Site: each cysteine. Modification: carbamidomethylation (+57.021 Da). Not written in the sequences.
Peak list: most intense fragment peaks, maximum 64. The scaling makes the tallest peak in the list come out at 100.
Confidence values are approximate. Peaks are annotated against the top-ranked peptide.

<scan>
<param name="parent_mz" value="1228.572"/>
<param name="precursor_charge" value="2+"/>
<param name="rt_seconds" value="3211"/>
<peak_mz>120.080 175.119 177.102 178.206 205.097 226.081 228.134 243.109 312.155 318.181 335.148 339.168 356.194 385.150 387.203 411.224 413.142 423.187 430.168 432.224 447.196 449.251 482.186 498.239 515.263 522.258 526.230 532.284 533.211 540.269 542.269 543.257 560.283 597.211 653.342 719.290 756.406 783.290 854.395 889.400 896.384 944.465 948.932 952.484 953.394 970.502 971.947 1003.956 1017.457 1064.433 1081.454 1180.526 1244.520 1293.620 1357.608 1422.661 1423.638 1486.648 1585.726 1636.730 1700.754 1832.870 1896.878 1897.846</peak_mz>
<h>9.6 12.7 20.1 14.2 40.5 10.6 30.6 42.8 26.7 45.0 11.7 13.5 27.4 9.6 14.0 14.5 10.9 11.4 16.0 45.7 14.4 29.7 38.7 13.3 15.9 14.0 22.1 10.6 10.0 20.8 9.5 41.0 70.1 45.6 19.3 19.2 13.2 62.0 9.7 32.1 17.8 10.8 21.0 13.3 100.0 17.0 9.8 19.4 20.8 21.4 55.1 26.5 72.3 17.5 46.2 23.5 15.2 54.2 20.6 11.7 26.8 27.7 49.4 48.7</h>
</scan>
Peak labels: 175.12 -> y1 | 335.15 -> y2 | 482.19 -> y3 | 597.21 -> y4 | 783.29 -> y5 | 896.38 -> y6 | 953.39 -> y7 | 1081.45 -> y8 | 1244.52 -> y9 | 1357.61 -> y10 | 1486.65 -> y11 | 1585.73 -> y12 | 1700.75 -> y13 | 1896.88 -> y15 | 948.93 -> y15^2+ | 205.10 -> b2 | 318.18 -> b3 | 432.22 -> b4 | 560.28 -> b5 | 756.41 -> b7 | 970.50 -> b9 | 533.21 -> y4-CH4SO | 719.29 -> y5-CH4SO | 889.40 -> y7-CH4SO | 1017.46 -> y8-CH4SO | 1064.43 -> y8-NH3 | 1180.53 -> y9-CH4SO | 1293.62 -> y10-CH4SO | 1422.66 -> y11-CH4SO | 1636.73 -> y13-CH4SO | 1832.87 -> y15-CH4SO | 1003.96 -> y16-H2O^2+ | 542.27 -> b5-H2O | 543.26 -> b5-NH3 | 854.40 -> b8-NH3 | 952.48 -> b9-H2O | 177.10 -> a2 | 532.28 -> a5 | 228.13 -> int(LN) | 243.11 -> int(NQ) | 312.16 -> int(PVD) | 356.19 -> int(LNQ) | 411.22 -> int(PVDV) | 540.27 -> int(PVDVE) | 653.34 -> int(PVDVEL) | 120.08 -> immonium F
ID: GFLNQPVDVELYQGLWDM(ox)CR
Probability: 99%
Mods: oxidation on M18; Formula: C109H162N28O33S2; Calculated mass: 2455.1301 Da; Bond coverage: 17 of 19; Neutral mass: 2455.129 Da; Residues the ladder does not order: G1-F2, P6-V7

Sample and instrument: Conditions of this sample: run type: standard; material: synthetic tryptic peptide pool. Data were collected with HCD fragmentation on Orbitrap Fusion ETD. No biological sample was used; the peptides were synthesised.